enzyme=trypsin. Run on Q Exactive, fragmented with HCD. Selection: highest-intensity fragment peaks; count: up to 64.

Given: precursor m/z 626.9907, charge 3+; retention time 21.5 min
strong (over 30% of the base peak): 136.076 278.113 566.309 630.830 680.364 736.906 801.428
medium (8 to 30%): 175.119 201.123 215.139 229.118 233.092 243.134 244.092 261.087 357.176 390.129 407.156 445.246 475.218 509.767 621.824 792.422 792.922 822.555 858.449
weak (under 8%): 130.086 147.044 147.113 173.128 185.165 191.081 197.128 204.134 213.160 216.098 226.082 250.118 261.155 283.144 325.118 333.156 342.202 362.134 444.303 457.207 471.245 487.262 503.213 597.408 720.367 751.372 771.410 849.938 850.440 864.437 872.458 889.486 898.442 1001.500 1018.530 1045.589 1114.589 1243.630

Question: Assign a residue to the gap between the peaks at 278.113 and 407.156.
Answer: The spacing comes out at 129.043. That corresponds to glutamate (E), residue mass 129.043.

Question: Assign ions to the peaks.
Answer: y1 +R 175.12, y3 +IR 444.30, y8 889.49, y8^2+ 445.25, y9 +E 1018.53, y9^2+ 509.77, y10^2+ +I 566.31, y11^2+ +E 630.83, y12^2+ +V 680.36, y13^2+ +L 736.91, y14^2+ +E 801.43, y15^2+ +N 858.45, b2 +YN 278.11, b3 +E 407.16, y7-NH3 771.41, y8-NH3 872.46, y9-NH3 1001.50, y10-NH3 1114.59, y11-NH3 1243.63, y11-H2O^2+ 621.82, y14-H2O^2+ 792.42, y15-NH3^2+ 849.94, b2-NH3 261.09, b3-NH3 390.13, b4-NH3 503.21, a2 250.12, internal-LV-CO 185.17, internal-VE-CO 201.12, internal-LV 213.16, internal-EL-CO 215.14, internal-ASG 216.10, internal-NE-H2O 226.08, internal-VE 229.12, internal-EL 243.13, internal-NE 244.09, internal-ELV 342.20, internal-NEL 357.18, internal-ELVE 471.25, imm(Y) 136.08, y14-H2O^2+ 13C 792.92, y15-NH3^2+ 13C 850.44

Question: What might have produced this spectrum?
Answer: YNELVEIETASGEIRR, 0.99

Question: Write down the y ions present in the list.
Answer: y1, y3, y8, y9, y10, y11, y12, y13, y14 and y15.